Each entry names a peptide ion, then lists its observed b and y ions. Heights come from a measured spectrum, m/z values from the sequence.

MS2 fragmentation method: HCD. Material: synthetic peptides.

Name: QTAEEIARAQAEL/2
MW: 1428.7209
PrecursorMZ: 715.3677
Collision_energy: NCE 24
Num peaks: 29
132.102 16 y1
230.114 67 b2
261.145 28 y2
301.151 18 b3
332.182 40 y3
430.193 19 b4
460.240 18 y4
485.751 8 b9++
531.277 13 y5
549.781 32 b10++
559.236 19 b5
565.296 3 y10++
585.299 41 b11++
600.815 2 y11++
649.820 100 b12++
672.320 14 b6
687.378 54 y6
743.357 10 b7
758.416 95 y7
871.500 60 y8
899.458 20 b8
970.495 21 b9
1000.542 51 y9
1098.554 36 b10
1129.585 36 y10
1169.591 28 b11
1200.622 71 y11
1298.634 4 b12
1301.670 12 y12

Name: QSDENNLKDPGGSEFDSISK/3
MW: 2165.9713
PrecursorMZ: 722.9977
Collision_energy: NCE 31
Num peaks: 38
147.113 12 y1
216.098 12 b2
234.145 42 y2
331.125 4 b3
347.229 6 y3
348.682 2 y6++
413.203 1 y7++
434.261 27 y4
456.719 3 y8++
460.167 2 b4
485.230 1 y9++
522.733 3 b9++
549.288 22 y5
562.267 100 y11++
574.210 2 b5
599.770 1 b11++
619.780 13 y12++
683.828 20 y13++
688.253 3 b6
696.356 39 y6
736.318 2 b14++
740.370 7 y14++
797.391 8 y15++
801.337 4 b7
825.399 16 y7
854.413 11 y16++
912.431 17 y8
918.934 5 y17++
929.432 1 b8
969.452 20 y9
976.448 12 y18++
1010.940 1 b19++
1019.964 11 y19++
1026.474 40 y10
1044.459 4 b9
1123.527 63 y11
1238.554 24 y12
1366.649 5 y13

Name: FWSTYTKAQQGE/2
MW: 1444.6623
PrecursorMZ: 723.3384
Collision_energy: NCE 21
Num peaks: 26
148.060 5 y1
205.082 9 y2
333.140 19 y3
334.155 89 b2
421.187 14 b3
461.199 5 y4
522.235 9 b4
532.236 7 y5
556.765 2 y10++
557.272 4 b9++
621.301 26 b10++
649.804 28 y11++
649.812 28 b11++
660.331 13 y6
685.298 10 b5
761.379 40 y7
786.346 6 b6
914.441 4 b7
924.442 48 y8
985.478 6 b8
1025.490 26 y9
1112.522 100 y10
1113.536 70 b9
1241.595 7 b10
1298.601 3 y11
1298.616 3 b11

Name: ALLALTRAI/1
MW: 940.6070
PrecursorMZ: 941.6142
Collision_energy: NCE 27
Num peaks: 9
298.213 34 b3
359.240 10 y3
369.250 76 b4
460.288 17 y4
482.334 30 b5
583.381 18 b6
644.409 16 y6
739.482 100 b7
810.520 44 b8

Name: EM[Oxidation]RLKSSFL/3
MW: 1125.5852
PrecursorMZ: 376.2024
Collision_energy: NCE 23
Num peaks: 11
132.102 100 y1
279.170 3 y2
381.202 4 b6++
424.718 9 b7++
433.186 3 b3
498.253 33 b8++
499.279 12 y8++
546.270 11 b4
674.365 10 b5
761.397 3 b6
848.429 2 b7

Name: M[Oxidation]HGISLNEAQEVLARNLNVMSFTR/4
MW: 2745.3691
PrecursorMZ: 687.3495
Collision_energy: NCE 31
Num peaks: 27
175.119 12 y1
321.157 7 y5++
385.187 11 b7++
449.708 29 b8++
455.207 15 b4
485.227 10 b9++
510.267 27 y4
542.239 12 b5
549.256 10 b10++
613.777 20 b11++
619.327 15 y10++
641.308 38 y5
654.846 46 y11++
711.388 88 y12++
740.376 14 y6
760.922 76 y13++
769.366 28 b7
775.388 8 b21+++
802.425 11 y21+++
825.443 96 y14++
833.422 15 b15++
854.419 14 y7
889.473 100 y15++
898.409 29 b8
924.991 17 y16++
969.446 21 b9
1004.007 12 b18++

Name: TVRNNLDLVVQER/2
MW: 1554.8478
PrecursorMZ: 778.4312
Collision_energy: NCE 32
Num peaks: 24
175.119 43 y1
201.123 17 b2
304.162 4 y2
357.224 14 b3
432.220 11 y3
463.756 4 b8++
471.267 3 b4
513.291 8 b9++
531.289 11 y4
630.357 10 y5
678.373 11 y11++
698.394 3 b6
727.907 3 y12++
743.441 100 y6
813.421 99 b7
858.468 19 y7
926.505 19 b8
971.552 11 y8
1025.574 28 b9
1085.595 11 y9
1124.642 17 b10
1199.638 26 y10
1252.701 11 b11
1381.743 28 b12

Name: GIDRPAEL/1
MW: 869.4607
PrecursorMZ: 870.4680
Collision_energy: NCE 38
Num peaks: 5
171.113 30 b2
429.234 47 y4
442.241 100 b4
585.336 64 y5
739.373 38 b7

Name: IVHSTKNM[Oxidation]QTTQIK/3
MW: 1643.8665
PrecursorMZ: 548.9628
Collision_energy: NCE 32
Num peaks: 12
147.113 28 y1
213.160 22 b2
260.197 13 y2
350.219 28 b3
489.303 9 y4
554.295 15 y9++
590.351 18 y5
648.335 78 y11++
693.346 15 b12++
716.864 100 y12++
766.398 8 y13++
979.488 10 y8

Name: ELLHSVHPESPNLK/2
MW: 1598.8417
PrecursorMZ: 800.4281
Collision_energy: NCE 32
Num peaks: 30
147.113 12 y1
243.134 27 b2
260.197 11 y2
356.218 2 b3
374.240 4 y3
471.293 36 y4
493.277 20 b4
554.293 4 y10++
558.325 34 y5
565.285 5 b10++
580.309 17 b5
613.812 11 b11++
622.823 43 y11++
670.833 30 b12++
679.365 34 y12++
679.377 34 b6
687.367 7 y6
727.375 9 b13++
735.907 6 y13++
784.420 100 y7
816.436 35 b7
921.479 37 y8
1020.547 19 y9
1042.532 11 b9
1107.579 46 y10
1129.564 7 b10
1244.638 18 y11
1340.659 5 b12
1357.722 4 y12
1453.743 4 b13

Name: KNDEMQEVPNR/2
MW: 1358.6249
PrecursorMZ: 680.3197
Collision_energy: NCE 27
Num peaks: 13
175.119 9 y1
243.145 16 b2
358.172 20 b3
386.215 100 y3
485.283 36 y4
614.326 21 y5
742.384 29 y6
873.425 39 y7
875.356 16 b7
974.425 45 b8
1002.467 32 y8
1117.494 47 y9
1231.537 80 y10

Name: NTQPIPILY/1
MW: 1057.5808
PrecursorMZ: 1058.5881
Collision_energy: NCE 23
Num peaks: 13
216.098 2 b2
295.165 4 y2
344.156 17 b3
441.209 10 b4
505.302 100 y4
554.293 56 b5
618.386 1 y5
651.346 2 b6
715.439 57 y6
764.430 21 b7
843.497 5 y7
877.514 18 b8
944.545 1 y8

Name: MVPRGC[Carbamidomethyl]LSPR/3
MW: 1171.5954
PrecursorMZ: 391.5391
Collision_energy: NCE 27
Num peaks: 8
175.119 5 y1
231.116 4 b2
272.172 2 y2
359.204 1 y3
423.224 1 y7++
471.751 100 y8++
521.285 9 y9++
689.340 3 y6

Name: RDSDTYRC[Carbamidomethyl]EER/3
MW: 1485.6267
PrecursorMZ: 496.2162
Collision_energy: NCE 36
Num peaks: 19
175.119 75 y1
272.135 12 b2
297.121 2 y4++
304.162 26 y2
359.167 11 b3
433.204 16 y3
447.707 9 b7++
456.703 7 y6++
474.194 100 b4
507.227 84 y7++
527.722 4 b8++
564.741 2 y8++
575.242 39 b5
592.243 26 b9++
593.235 44 y4
608.257 34 y9++
656.765 24 b10++
665.770 42 y10++
738.305 10 b6